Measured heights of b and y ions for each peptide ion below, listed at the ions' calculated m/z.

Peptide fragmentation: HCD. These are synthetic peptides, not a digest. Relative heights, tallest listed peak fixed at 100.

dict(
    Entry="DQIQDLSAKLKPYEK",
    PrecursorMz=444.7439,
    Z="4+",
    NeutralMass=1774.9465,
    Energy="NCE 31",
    mz=[147.113, 244.093, 268.639, 276.155, 355.210, 357.177, 389.229, 392.904, 431.247, 439.219, 453.276, 473.933, 488.795, 511.628, 532.311, 536.271, 588.853, 600.262, 646.366, 664.366, 710.396, 777.451, 905.545, 976.583, 1063.615, 1176.699],
    intensity=[32, 100, 14, 12, 10, 24, 4, 12, 8, 8, 14, 6, 19, 8, 93, 72, 31, 4, 81, 21, 44, 24, 7, 4, 7, 1],
    ann=["y1", "b2", "y4^2", "y2", "y9^3", "b3", "y6^2", "y10^3", "y11^3", "y3", "y7^2", "y12^3", "y8^2", "y13^3", "y9^2", "y4", "y10^2", "b5", "y11^2", "y5", "y12^2", "y6", "y7", "y8", "y9", "y10"]
)

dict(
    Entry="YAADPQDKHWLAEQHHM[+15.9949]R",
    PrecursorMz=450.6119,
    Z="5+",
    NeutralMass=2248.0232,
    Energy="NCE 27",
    mz=[175.119, 230.110, 235.108, 298.640, 306.145, 322.154, 362.669, 408.529, 421.172, 427.190, 454.216, 459.213, 462.709, 496.914, 519.251, 535.256, 577.943, 596.272, 610.294, 612.291, 643.299, 648.636, 672.315, 680.820, 724.331, 744.867, 802.381, 853.373, 866.410, 924.410, 1037.495],
    intensity=[5, 10, 32, 6, 6, 8, 5, 4, 18, 5, 17, 17, 28, 6, 20, 9, 8, 9, 100, 19, 4, 21, 8, 9, 3, 5, 9, 2, 2, 6, 1],
    ann=["y1", "y3^2", "b2", "y4^2", "b3", "y2", "y5^2", "y9^3", "b4", "y6^2", "y10^3", "y3", "y7^2", "y11^3", "y8^2", "y12^3", "y13^3", "y4", "y14^3", "y9^2", "b16^3", "y15^3", "y16^3", "y10^2", "y5", "y11^2", "y12^2", "y6", "y13^2", "y7", "y8"]
)

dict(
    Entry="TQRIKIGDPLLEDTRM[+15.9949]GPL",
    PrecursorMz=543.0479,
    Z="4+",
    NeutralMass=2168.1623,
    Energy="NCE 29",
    mz=[132.102, 229.155, 230.114, 286.176, 386.215, 403.197, 433.212, 456.767, 467.719, 499.299, 505.293, 561.835, 579.660, 589.313, 618.377, 628.672, 647.679, 682.898, 690.360, 740.412, 805.387, 912.526, 934.430, 1047.514],
    intensity=[5, 12, 2, 2, 2, 3, 2, 26, 2, 6, 28, 100, 7, 6, 30, 6, 79, 3, 10, 8, 20, 5, 16, 4],
    ann=["y1", "y2", "b2", "y3", "b3", "y7^2", "y4", "b8^2", "y8^2", "b4", "b9^2", "b10^2", "b15^3", "y5", "b11^2", "b16^3", "b17^3", "b12^2", "y6", "b13^2", "y7", "b8", "y8", "y9"]
)

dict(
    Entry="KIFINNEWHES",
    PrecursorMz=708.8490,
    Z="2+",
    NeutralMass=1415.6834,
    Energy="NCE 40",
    mz=[106.050, 235.092, 242.186, 372.151, 389.255, 502.339, 558.231, 687.273, 801.316, 859.467, 915.359, 1028.443, 1045.547, 1175.512],
    intensity=[6, 3, 17, 100, 14, 6, 17, 6, 3, 8, 8, 6, 3, 6],
    ann=["y1", "y2", "b2", "y3", "b3", "b4", "y4", "y5", "y6", "b7", "y7", "y8", "b8", "y9"]
)

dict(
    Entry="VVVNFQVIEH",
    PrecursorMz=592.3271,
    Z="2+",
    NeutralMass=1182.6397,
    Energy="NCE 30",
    mz=[199.144, 298.213, 386.703, 398.203, 412.255, 493.259, 497.272, 559.324, 625.330, 772.399, 886.442, 985.510, 1084.579],
    intensity=[100, 10, 3, 18, 3, 6, 19, 4, 14, 27, 52, 73, 8],
    ann=["b2", "b3", "y6^2", "y3", "b4", "y8^2", "y4", "b5", "y5", "y6", "y7", "y8", "y9"]
)

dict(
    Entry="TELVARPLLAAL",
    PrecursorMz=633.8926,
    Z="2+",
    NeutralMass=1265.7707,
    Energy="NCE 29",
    mz=[132.102, 203.139, 231.098, 274.176, 344.182, 384.224, 387.260, 440.766, 443.250, 497.308, 514.287, 532.827, 568.345, 597.397, 670.388, 753.498, 824.535, 880.525, 923.604, 993.609, 1036.688, 1064.646, 1135.683],
    intensity=[31, 55, 100, 10, 48, 2, 2, 9, 10, 31, 2, 50, 9, 8, 20, 9, 43, 18, 34, 33, 45, 50, 21],
    ann=["y1", "y2", "b2", "y3", "b3", "b7^2", "y4", "b8^2", "b4", "b9^2", "b5", "b10^2", "b11^2", "y6", "b6", "y7", "y8", "b8", "y9", "b9", "y10", "b10", "b11"]
)

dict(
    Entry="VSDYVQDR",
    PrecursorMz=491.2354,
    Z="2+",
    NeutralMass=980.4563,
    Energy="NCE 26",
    mz=[175.119, 187.108, 290.146, 302.135, 340.672, 398.185, 418.204, 441.701, 465.198, 517.273, 564.266, 680.336, 795.363, 882.395],
    intensity=[8, 36, 5, 16, 2, 2, 30, 3, 8, 40, 2, 41, 100, 96],
    ann=["y1", "b2", "y2", "b3", "y5^2", "y6^2", "y3", "y7^2", "b4", "y4", "b5", "y5", "y6", "y7"]
)

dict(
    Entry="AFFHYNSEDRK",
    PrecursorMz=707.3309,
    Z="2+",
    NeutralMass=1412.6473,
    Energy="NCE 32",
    mz=[147.113, 219.113, 303.214, 366.181, 418.241, 456.215, 503.240, 524.744, 547.283, 598.278, 634.315, 666.303, 671.812, 748.358, 780.346, 867.378, 911.422, 996.421, 1048.481, 1111.448, 1195.549],
    intensity=[2, 33, 28, 3, 16, 3, 29, 89, 4, 49, 16, 12, 13, 58, 4, 1, 100, 2, 40, 5, 14],
    ann=["y1", "b2", "y2", "b3", "y3", "y7^2", "b4", "y8^2", "y4", "y9^2", "y5", "b5", "y10^2", "y6", "b6", "b7", "y7", "b8", "y8", "b9", "y9"]
)